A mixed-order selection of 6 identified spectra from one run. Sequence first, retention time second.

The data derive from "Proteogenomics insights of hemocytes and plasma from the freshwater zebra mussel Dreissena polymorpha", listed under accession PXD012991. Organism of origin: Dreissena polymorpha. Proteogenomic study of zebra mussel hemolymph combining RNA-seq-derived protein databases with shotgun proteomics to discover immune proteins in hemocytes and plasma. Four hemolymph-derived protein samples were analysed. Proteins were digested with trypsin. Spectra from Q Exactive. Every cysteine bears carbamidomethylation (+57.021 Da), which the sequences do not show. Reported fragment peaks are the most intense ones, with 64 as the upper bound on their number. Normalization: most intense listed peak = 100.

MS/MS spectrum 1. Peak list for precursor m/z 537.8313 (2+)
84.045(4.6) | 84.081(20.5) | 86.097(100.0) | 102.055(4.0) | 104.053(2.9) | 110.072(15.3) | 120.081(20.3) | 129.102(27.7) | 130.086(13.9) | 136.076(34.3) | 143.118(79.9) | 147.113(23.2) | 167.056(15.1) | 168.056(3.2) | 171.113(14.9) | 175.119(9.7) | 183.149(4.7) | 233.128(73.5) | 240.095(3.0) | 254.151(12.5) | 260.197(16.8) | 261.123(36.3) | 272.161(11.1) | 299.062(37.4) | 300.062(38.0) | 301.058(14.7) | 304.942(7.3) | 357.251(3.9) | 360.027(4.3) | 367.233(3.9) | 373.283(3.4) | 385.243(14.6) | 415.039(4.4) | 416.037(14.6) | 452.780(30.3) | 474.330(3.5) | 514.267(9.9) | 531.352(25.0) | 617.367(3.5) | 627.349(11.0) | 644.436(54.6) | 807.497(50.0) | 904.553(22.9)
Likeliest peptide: GLPYLGTLLK (confidence 0.99)
Assignments:
84.045(4.6) <?> | 84.081(20.5) <immonium K-NH3> | 86.097(100.0) <immonium L/I> | 102.055(4.0) <?> | 104.053(2.9) <?> | 110.072(15.3) <?> | 120.081(20.3) <?> | 129.102(27.7) <y1-H2O> | 130.086(13.9) <y1-NH3> | 136.076(34.3) <immonium Y> | 143.118(79.9) <a2> | 147.113(23.2) <y1> | 167.056(15.1) <?> | 168.056(3.2) <?> | 171.113(14.9) <b2> | 175.119(9.7) <?> | 183.149(4.7) <?> | 233.128(73.5) <int(PY-CO)> | 240.095(3.0) <?> | 254.151(12.5) <int(LGT-H2O)> | 260.197(16.8) <y2> | 261.123(36.3) <int(PY)> | 272.161(11.1) <int(LGT)> | 299.062(37.4) <?> | 300.062(38.0) <?> | 301.058(14.7) <?> | 304.942(7.3) <?> | 357.251(3.9) <?> | 360.027(4.3) <?> | 367.233(3.9) <?> | 373.283(3.4) <y3> | 385.243(14.6) <int(LGTL)> | 415.039(4.4) <?> | 416.037(14.6) <?> | 452.780(30.3) <y8++> | 474.330(3.5) <y4> | 514.267(9.9) <?> | 531.352(25.0) <y5> | 617.367(3.5) <?> | 627.349(11.0) <?> | 644.436(54.6) <y6> | 807.497(50.0) <y7> | 904.553(22.9) <y8>
Elution time: 77.4 minutes

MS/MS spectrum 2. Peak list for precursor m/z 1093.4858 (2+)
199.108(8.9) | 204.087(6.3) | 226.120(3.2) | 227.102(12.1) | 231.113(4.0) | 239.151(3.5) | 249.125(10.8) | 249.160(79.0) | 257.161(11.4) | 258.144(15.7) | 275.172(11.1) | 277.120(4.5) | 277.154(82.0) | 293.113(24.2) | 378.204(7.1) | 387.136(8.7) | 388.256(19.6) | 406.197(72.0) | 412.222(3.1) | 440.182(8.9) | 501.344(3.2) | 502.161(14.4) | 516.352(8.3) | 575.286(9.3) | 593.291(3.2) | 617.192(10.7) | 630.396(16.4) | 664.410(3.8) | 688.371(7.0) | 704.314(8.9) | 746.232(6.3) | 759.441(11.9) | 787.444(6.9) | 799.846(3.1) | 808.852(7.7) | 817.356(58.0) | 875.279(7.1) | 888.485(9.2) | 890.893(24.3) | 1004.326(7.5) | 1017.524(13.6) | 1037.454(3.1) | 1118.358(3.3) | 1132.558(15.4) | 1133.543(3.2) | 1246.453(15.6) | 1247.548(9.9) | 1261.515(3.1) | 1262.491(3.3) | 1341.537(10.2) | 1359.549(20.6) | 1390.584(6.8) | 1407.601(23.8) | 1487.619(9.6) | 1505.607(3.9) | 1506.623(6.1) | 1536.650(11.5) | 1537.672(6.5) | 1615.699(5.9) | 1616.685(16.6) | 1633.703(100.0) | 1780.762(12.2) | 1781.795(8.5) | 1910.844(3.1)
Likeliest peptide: IYEFPECDDEEENKIQK (confidence 0.99)
Assignments:
199.108(8.9) <int(PE-CO)> | 204.087(6.3) <?> | 226.120(3.2) <?> | 227.102(12.1) <int(PE)> | 231.113(4.0) <?> | 239.151(3.5) <?> | 249.125(10.8) <int(EF-CO)> | 249.160(79.0) <a2> | 257.161(11.4) <y2-H2O> | 258.144(15.7) <y2-NH3> | 275.172(11.1) <y2> | 277.120(4.5) <int(EF)> | 277.154(82.0) <b2> | 293.113(24.2) <int(YE)> | 378.204(7.1) <a3> | 387.136(8.7) <int(PEC)> | 388.256(19.6) <y3> | 406.197(72.0) <b3> | 412.222(3.1) <?> | 440.182(8.9) <int(YEF)> | 501.344(3.2) <?> | 502.161(14.4) <int(PECD)> | 516.352(8.3) <y4> | 575.286(9.3) <?> | 593.291(3.2) <?> | 617.192(10.7) <int(PECDD)> | 630.396(16.4) <y5> | 664.410(3.8) <?> | 688.371(7.0) <?> | 704.314(8.9) <y11++> | 746.232(6.3) <int(PECDDE)> | 759.441(11.9) <y6> | 787.444(6.9) <?> | 799.846(3.1) <?> | 808.852(7.7) <y13-NH3++> | 817.356(58.0) <y13++> | 875.279(7.1) <?> | 888.485(9.2) <y7> | 890.893(24.3) <y14++> | 1004.326(7.5) <?> | 1017.524(13.6) <y8> | 1037.454(3.1) <?> | 1118.358(3.3) <?> | 1132.558(15.4) <y9> | 1133.543(3.2) <?> | 1246.453(15.6) <?> | 1247.548(9.9) <?> | 1261.515(3.1) <?> | 1262.491(3.3) <?> | 1341.537(10.2) <?> | 1359.549(20.6) <?> | 1390.584(6.8) <y11-NH3> | 1407.601(23.8) <y11> | 1487.619(9.6) <?> | 1505.607(3.9) <?> | 1506.623(6.1) <?> | 1536.650(11.5) <y12> | 1537.672(6.5) <?> | 1615.699(5.9) <y13-H2O> | 1616.685(16.6) <y13-NH3> | 1633.703(100.0) <y13> | 1780.762(12.2) <y14> | 1781.795(8.5) <?> | 1910.844(3.1) <?>
Elution time: 46.5 minutes

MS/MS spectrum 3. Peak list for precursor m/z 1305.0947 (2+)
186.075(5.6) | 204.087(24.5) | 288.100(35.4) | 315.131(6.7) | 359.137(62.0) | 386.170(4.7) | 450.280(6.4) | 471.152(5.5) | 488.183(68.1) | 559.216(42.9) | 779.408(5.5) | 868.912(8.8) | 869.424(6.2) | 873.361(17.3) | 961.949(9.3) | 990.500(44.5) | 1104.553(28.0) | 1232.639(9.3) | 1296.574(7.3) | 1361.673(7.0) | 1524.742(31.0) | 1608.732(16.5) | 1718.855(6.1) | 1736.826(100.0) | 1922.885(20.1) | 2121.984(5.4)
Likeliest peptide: [+42.0106]-MNAEAQWPDYEKNPNAEEFRK (confidence 0.99)
Assignments:
186.075(5.6) <?> | 204.087(24.5) <?> | 288.100(35.4) <b2> | 315.131(6.7) <int(NAE)> | 359.137(62.0) <b3> | 386.170(4.7) <?> | 450.280(6.4) <y3> | 471.152(5.5) <b4-NH3> | 488.183(68.1) <b4> | 559.216(42.9) <b5> | 779.408(5.5) <y6> | 868.912(8.8) <y14++> | 869.424(6.2) <?> | 873.361(17.3) <b7> | 961.949(9.3) <y15++> | 990.500(44.5) <y8> | 1104.553(28.0) <y9> | 1232.639(9.3) <y10> | 1296.574(7.3) <precursor-NH3++> | 1361.673(7.0) <y11> | 1524.742(31.0) <y12> | 1608.732(16.5) <?> | 1718.855(6.1) <?> | 1736.826(100.0) <y14> | 1922.885(20.1) <y15> | 2121.984(5.4) <y17>
Elution time: 57.8 minutes

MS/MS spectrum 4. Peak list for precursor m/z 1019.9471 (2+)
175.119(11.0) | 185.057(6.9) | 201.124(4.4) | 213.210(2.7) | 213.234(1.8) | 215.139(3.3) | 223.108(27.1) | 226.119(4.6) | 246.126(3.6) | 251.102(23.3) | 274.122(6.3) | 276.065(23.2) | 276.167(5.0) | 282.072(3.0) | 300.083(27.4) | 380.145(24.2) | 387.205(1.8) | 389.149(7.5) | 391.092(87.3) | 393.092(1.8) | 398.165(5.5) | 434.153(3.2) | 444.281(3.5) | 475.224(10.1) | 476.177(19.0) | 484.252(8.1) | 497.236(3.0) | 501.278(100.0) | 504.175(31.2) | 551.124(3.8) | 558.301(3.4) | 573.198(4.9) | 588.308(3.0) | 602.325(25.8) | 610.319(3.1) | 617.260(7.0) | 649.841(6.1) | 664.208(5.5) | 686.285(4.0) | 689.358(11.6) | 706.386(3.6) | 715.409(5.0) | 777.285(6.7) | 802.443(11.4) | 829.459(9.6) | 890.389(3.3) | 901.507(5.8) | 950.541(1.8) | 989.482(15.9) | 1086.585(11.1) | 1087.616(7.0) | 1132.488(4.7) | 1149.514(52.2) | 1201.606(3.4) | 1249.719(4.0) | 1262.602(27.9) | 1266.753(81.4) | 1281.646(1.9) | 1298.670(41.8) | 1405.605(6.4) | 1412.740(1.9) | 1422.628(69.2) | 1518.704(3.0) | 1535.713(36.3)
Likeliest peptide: DCDIICICCNLTPQTR (confidence 0.99)
Assignments:
175.119(11.0) <y1> | 185.057(6.9) <?> | 201.124(4.4) <?> | 213.210(2.7) <?> | 213.234(1.8) <?> | 215.139(3.3) <int(LT)> | 223.108(27.1) <?> | 226.119(4.6) <int(PQ)> | 246.126(3.6) <int(IC-CO)> | 251.102(23.3) <?> | 274.122(6.3) <int(IC)> | 276.065(23.2) <b2> | 276.167(5.0) <y2> | 282.072(3.0) <?> | 300.083(27.4) <?> | 380.145(24.2) <?> | 387.205(1.8) <int(IIC)> | 389.149(7.5) <int(CDI)> | 391.092(87.3) <b3> | 393.092(1.8) <?> | 398.165(5.5) <?> | 434.153(3.2) <int(CIC)> | 444.281(3.5) <?> | 475.224(10.1) <?> | 476.177(19.0) <?> | 484.252(8.1) <y4-NH3> | 497.236(3.0) <?> | 501.278(100.0) <y4> | 504.175(31.2) <b4> | 551.124(3.8) <?> | 558.301(3.4) <?> | 573.198(4.9) <?> | 588.308(3.0) <?> | 602.325(25.8) <y5> | 610.319(3.1) <?> | 617.260(7.0) <b5> | 649.841(6.1) <?> | 664.208(5.5) <?> | 686.285(4.0) <?> | 689.358(11.6) <?> | 706.386(3.6) <?> | 715.409(5.0) <y6> | 777.285(6.7) <b6> | 802.443(11.4) <?> | 829.459(9.6) <y7> | 890.389(3.3) <?> | 901.507(5.8) <?> | 950.541(1.8) <?> | 989.482(15.9) <y8> | 1086.585(11.1) <?> | 1087.616(7.0) <?> | 1132.488(4.7) <y9-NH3> | 1149.514(52.2) <y9> | 1201.606(3.4) <?> | 1249.719(4.0) <?> | 1262.602(27.9) <y10> | 1266.753(81.4) <?> | 1281.646(1.9) <?> | 1298.670(41.8) <?> | 1405.605(6.4) <y11-NH3> | 1412.740(1.9) <?> | 1422.628(69.2) <y11> | 1518.704(3.0) <?> | 1535.713(36.3) <y12>
Elution time: 71.6 minutes

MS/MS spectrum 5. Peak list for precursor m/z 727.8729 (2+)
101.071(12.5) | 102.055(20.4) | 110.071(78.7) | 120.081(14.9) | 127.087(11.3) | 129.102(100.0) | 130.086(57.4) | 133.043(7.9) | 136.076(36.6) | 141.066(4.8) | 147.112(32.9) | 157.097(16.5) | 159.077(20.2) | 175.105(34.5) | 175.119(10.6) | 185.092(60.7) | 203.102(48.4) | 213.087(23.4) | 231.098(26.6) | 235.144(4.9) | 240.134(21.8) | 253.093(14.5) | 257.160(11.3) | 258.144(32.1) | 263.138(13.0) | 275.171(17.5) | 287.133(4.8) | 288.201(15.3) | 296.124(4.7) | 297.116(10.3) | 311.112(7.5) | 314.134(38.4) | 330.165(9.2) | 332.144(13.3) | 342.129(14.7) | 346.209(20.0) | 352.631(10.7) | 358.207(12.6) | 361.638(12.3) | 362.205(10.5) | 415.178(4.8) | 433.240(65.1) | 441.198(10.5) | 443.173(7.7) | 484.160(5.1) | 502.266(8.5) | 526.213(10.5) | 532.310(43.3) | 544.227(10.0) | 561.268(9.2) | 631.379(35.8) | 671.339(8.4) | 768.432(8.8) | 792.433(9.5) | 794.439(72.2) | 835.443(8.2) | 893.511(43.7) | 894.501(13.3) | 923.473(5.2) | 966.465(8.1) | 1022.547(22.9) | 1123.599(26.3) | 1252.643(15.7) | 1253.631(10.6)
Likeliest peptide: TTETEVYVVSAQK (confidence 0.99)
Assignments:
101.071(12.5) <immonium Q> | 102.055(20.4) <immonium E> | 110.071(78.7) <?> | 120.081(14.9) <?> | 127.087(11.3) <?> | 129.102(100.0) <y1-H2O> | 130.086(57.4) <y1-NH3> | 133.043(7.9) <?> | 136.076(36.6) <immonium Y> | 141.066(4.8) <int(SA-H2O)> | 147.112(32.9) <y1> | 157.097(16.5) <?> | 159.077(20.2) <int(SA)> | 175.105(34.5) <a2> | 175.119(10.6) <?> | 185.092(60.7) <b2-H2O> | 203.102(48.4) <b2> | 213.087(23.4) <int(TE-H2O)> | 231.098(26.6) <int(TE)> | 235.144(4.9) <int(VY-CO)> | 240.134(21.8) <?> | 253.093(14.5) <?> | 257.160(11.3) <y2-H2O> | 258.144(32.1) <y2-NH3> | 263.138(13.0) <int(VY)> | 275.171(17.5) <y2> | 287.133(4.8) <int(SAQ)> | 288.201(15.3) <?> | 296.124(4.7) <?> | 297.116(10.3) <?> | 311.112(7.5) <?> | 314.134(38.4) <b3-H2O> | 330.165(9.2) <int(TEV)> | 332.144(13.3) <b3> | 342.129(14.7) <?> | 346.209(20.0) <y3> | 352.631(10.7) <?> | 358.207(12.6) <?> | 361.638(12.3) <?> | 362.205(10.5) <int(VYV)> | 415.178(4.8) <b4-H2O> | 433.240(65.1) <y4> | 441.198(10.5) <?> | 443.173(7.7) <?> | 484.160(5.1) <?> | 502.266(8.5) <?> | 526.213(10.5) <?> | 532.310(43.3) <y5> | 544.227(10.0) <b5-H2O> | 561.268(9.2) <?> | 631.379(35.8) <y6> | 671.339(8.4) <?> | 768.432(8.8) <?> | 792.433(9.5) <?> | 794.439(72.2) <y7> | 835.443(8.2) <?> | 893.511(43.7) <y8> | 894.501(13.3) <?> | 923.473(5.2) <?> | 966.465(8.1) <?> | 1022.547(22.9) <y9> | 1123.599(26.3) <y10> | 1252.643(15.7) <y11> | 1253.631(10.6) <?>
Elution time: 41.3 minutes

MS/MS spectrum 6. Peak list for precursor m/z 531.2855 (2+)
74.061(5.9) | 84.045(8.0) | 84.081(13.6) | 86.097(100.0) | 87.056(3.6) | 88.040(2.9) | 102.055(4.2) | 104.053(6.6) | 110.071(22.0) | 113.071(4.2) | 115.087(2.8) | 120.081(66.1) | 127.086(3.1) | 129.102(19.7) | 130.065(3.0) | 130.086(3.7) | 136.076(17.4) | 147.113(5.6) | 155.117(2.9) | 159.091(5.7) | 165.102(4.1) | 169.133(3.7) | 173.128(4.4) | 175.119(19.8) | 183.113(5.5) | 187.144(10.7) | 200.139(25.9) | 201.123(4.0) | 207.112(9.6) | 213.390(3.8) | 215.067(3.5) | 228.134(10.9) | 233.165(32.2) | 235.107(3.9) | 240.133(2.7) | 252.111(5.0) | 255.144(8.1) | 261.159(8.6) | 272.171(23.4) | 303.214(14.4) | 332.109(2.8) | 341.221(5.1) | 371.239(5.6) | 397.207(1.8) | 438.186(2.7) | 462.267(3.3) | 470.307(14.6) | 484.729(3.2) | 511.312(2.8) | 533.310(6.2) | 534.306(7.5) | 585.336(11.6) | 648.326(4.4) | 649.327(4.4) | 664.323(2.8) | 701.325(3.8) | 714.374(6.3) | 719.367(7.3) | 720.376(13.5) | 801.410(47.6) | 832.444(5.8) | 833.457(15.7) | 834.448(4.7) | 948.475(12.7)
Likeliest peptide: IFSEDVVPR (confidence 0.99)
Assignments:
74.061(5.9) <?> | 84.045(8.0) <immonium E-H2O> | 84.081(13.6) <?> | 86.097(100.0) <immonium L/I> | 87.056(3.6) <?> | 88.040(2.9) <immonium D> | 102.055(4.2) <immonium E> | 104.053(6.6) <?> | 110.071(22.0) <?> | 113.071(4.2) <?> | 115.087(2.8) <?> | 120.081(66.1) <immonium F> | 127.086(3.1) <?> | 129.102(19.7) <?> | 130.065(3.0) <?> | 130.086(3.7) <?> | 136.076(17.4) <?> | 147.113(5.6) <?> | 155.117(2.9) <?> | 159.091(5.7) <?> | 165.102(4.1) <?> | 169.133(3.7) <?> | 173.128(4.4) <?> | 175.119(19.8) <y1> | 183.113(5.5) <?> | 187.144(10.7) <?> | 200.139(25.9) <?> | 201.123(4.0) <?> | 207.112(9.6) <int(FS-CO)> | 213.390(3.8) <?> | 215.067(3.5) <?> | 228.134(10.9) <?> | 233.165(32.2) <a2> | 235.107(3.9) <int(FS)> | 240.133(2.7) <?> | 252.111(5.0) <?> | 255.144(8.1) <y2-NH3> | 261.159(8.6) <b2> | 272.171(23.4) <y2> | 303.214(14.4) <?> | 332.109(2.8) <int(SED)> | 341.221(5.1) <?> | 371.239(5.6) <y3> | 397.207(1.8) <?> | 438.186(2.7) <?> | 462.267(3.3) <?> | 470.307(14.6) <y4> | 484.729(3.2) <?> | 511.312(2.8) <?> | 533.310(6.2) <?> | 534.306(7.5) <?> | 585.336(11.6) <y5> | 648.326(4.4) <?> | 649.327(4.4) <?> | 664.323(2.8) <?> | 701.325(3.8) <?> | 714.374(6.3) <y6> | 719.367(7.3) <?> | 720.376(13.5) <?> | 801.410(47.6) <y7> | 832.444(5.8) <?> | 833.457(15.7) <?> | 834.448(4.7) <?> | 948.475(12.7) <y8>
Elution time: 51.0 minutes